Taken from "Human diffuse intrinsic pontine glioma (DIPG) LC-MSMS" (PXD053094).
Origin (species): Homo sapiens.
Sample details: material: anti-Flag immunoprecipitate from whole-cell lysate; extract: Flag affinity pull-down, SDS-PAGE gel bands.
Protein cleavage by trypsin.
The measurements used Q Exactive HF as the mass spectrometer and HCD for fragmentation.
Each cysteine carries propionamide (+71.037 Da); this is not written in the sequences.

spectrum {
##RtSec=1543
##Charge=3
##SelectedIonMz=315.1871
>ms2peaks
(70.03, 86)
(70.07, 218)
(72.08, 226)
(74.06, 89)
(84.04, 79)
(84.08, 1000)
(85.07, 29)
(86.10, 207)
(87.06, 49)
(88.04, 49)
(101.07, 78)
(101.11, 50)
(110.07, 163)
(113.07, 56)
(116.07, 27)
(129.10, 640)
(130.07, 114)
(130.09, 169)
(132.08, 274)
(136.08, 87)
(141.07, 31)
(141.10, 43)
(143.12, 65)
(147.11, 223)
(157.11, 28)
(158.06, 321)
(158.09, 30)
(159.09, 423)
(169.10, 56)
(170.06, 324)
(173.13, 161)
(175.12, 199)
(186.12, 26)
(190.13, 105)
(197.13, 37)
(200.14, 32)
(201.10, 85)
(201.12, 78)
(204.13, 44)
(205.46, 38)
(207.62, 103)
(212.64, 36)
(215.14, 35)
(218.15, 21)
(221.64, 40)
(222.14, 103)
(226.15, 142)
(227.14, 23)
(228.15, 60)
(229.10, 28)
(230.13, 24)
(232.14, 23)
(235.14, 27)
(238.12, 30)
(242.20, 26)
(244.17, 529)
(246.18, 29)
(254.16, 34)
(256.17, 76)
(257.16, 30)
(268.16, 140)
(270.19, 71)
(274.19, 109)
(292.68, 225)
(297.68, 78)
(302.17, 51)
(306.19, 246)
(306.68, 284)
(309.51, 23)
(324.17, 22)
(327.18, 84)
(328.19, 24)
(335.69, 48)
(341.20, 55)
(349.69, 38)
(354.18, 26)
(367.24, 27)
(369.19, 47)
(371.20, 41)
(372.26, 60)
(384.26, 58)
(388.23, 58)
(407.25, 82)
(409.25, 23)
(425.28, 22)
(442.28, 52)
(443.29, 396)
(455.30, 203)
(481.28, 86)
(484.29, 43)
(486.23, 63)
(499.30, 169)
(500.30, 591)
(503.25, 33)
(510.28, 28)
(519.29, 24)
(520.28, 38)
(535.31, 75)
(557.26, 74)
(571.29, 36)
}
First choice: RLHQYVK
Est. probability: 99%
Modifications: none; Precursor error: -0.5 ppm; Share of listed intensity explained: 32%; Bonds covered: 5 of 6; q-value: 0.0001; Taxon: Homo sapiens
Fragment ions: immonium V = 72.08, y1++ = 74.06, immonium Q-NH3 = 84.04, immonium K-NH3 = 84.08, immonium L/I = 86.10, immonium Q = 101.07, immonium K = 101.11, immonium H = 110.07, y1-H2O = 129.10, y1-NH3 = 130.09, immonium Y = 136.08, y1 = 147.11, b3++ = 204.13, a2 = 242.20, y2 = 246.18, b4++ = 268.16, b2 = 270.19, precursor-NH3+++ = 309.51, b5++ = 349.69, b3 = 407.25, y3 = 409.25, y4-H2O = 519.29, y4-NH3 = 520.28, b4 = 535.31